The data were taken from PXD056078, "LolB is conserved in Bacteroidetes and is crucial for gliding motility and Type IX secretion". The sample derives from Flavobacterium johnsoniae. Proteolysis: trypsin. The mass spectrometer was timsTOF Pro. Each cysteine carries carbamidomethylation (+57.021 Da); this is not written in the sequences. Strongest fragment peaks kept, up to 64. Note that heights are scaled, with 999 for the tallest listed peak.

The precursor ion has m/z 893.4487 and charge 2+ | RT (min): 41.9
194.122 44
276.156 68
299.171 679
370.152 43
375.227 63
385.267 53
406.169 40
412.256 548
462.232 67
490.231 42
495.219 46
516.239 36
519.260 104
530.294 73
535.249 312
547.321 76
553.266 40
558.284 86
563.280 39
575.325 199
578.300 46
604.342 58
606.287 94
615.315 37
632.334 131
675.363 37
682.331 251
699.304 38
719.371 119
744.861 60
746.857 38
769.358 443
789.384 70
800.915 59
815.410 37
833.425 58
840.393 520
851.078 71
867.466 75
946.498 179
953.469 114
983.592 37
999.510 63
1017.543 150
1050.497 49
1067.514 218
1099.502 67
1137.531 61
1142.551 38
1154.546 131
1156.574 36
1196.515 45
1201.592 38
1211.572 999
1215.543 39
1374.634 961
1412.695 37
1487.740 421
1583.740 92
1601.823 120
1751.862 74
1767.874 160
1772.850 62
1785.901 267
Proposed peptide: NAIIYGSNLASFCVEK [0.99]
Chemical formula: C79H124N20O25S; Theoretical neutral mass: 1784.8767 Da; Precursor mass error: +3.4 ppm; Explained intensity: 77%; Observed mass: 1784.883 Da
Fragment ions:
194.122 44 n/a
276.156 68 y2
299.171 679 b3
370.152 43 n/a
375.227 63 y3
385.267 53 n/a
406.169 40 n/a
412.256 548 b4
462.232 67 n/a
490.231 42 n/a
495.219 46 n/a
516.239 36 n/a
519.260 104 n/a
530.294 73 n/a
535.249 312 y4
547.321 76 a5
553.266 40 n/a
558.284 86 b5-NH3
563.280 39 n/a
575.325 199 b5
578.300 46 n/a
604.342 58 a6
606.287 94 y11++
615.315 37 b6-NH3
632.334 131 b6
675.363 37 n/a
682.331 251 y5
699.304 38 n/a
719.371 119 b7
744.861 60 n/a
746.857 38 n/a
769.358 443 y6
789.384 70 n/a
800.915 59 y14++
815.410 37 b8-H2O
833.425 58 b8
840.393 520 y7
851.078 71 n/a
867.466 75 n/a
946.498 179 b9
953.469 114 y8
983.592 37 n/a
999.510 63 b10-H2O
1017.543 150 b10
1050.497 49 y9-NH3
1067.514 218 y9
1099.502 67 n/a
1137.531 61 y10-NH3
1142.551 38 n/a
1154.546 131 y10
1156.574 36 n/a
1196.515 45 n/a
1201.592 38 n/a
1211.572 999 y11
1215.543 39 n/a
1374.634 961 y12
1412.695 37 n/a
1487.740 421 y13
1583.740 92 n/a
1601.823 120 n/a
1751.862 74 n/a
1767.874 160 n/a
1772.850 62 n/a
1785.901 267 n/a